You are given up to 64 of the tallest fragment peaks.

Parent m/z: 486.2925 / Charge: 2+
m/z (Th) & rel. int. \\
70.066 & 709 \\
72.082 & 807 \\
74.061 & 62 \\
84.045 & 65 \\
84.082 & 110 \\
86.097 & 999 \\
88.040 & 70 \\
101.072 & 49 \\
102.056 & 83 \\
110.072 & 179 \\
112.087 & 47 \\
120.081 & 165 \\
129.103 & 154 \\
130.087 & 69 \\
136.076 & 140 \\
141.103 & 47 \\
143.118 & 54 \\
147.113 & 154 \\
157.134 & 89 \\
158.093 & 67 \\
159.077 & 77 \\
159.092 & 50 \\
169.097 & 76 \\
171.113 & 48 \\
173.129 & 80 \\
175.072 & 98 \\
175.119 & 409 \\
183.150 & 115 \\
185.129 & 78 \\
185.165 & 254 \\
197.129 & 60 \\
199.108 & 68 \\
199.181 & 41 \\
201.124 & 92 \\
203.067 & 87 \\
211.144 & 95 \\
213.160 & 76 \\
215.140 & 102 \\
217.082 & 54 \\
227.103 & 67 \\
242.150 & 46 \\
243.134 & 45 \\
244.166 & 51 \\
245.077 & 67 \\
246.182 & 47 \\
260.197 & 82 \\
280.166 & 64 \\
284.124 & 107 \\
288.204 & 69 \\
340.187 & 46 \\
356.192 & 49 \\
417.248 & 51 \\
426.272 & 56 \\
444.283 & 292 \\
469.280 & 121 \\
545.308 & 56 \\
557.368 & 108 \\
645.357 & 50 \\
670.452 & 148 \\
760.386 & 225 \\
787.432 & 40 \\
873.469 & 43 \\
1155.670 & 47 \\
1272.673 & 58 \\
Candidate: DSVLLPTVK
Conf.: high, 99%
Not ruled out: none close
Theoretical neutral mass: 970.5699 Da | Intensity explained: 60%
Fragment matches:
immonium L/I 86.097
immonium V 72.082
immonium P 70.066
y(4) 444.283
internal VL-CO 185.165
y(1)-H2O 129.103
y(1) 147.113
y(6) 670.452
internal LP-CO 183.150
immonium K-NH3 84.082
y(5) 557.368
b(3)-H2O 284.124
a(2) 175.072
internal LP 211.144
internal TV 201.124
b(2) 203.067
internal TV-CO 173.129
internal VL 213.160
a(1) 88.040
y(1)-NH3 130.087
internal PT 199.108
immonium T 74.061
y(4)-H2O 426.272
internal PT-CO 171.113
y(2) 246.182

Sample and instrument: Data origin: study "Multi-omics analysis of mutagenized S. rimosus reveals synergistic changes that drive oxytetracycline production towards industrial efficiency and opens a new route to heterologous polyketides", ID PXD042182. Sample from Streptomyces rimosus subsp. rimosus. Conditions of this sample: material: cells. Digestion was done with trypsin. Tandem mass spectra were obtained on Q Exactive HF. Multiply charged fragments may be listed at their singly charged m/z, since the data were charge-deconvoluted.